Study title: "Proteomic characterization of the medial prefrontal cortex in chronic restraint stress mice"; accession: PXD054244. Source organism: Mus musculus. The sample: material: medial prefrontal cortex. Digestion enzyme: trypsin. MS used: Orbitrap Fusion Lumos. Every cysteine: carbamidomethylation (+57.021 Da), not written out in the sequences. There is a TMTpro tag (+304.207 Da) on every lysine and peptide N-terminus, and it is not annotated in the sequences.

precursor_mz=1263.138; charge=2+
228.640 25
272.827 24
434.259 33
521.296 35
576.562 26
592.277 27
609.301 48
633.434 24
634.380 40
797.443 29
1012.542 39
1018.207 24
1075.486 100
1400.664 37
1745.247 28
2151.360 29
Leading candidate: ESLYSQLPIDSFTMPSYSR
Certainty: fairly confident
Runners-up: none close
Modified residues: only the fixed ones
Monoisotopic mass: 2524.2480 Da
Share of listed intensity explained: 68%
Bonds covered: 8 of 18
Protein match: Phosphatidylinositol 4,5-bisphosphate 3-kinase catalytic subunit alpha isoform (Pik3ca, P42337)
Residues the ladder does not order: S5-Q6, P8-D10, S11-M14, P15-R19
Fragment matches:
- b_1, 434.259
- b_2, 521.296
- y_5-NH3, 592.277
- y_5, 609.301
- b_3, 634.380
- b_4, 797.443
- b_6, 1012.542
- y_9, 1075.486
- y_12, 1400.664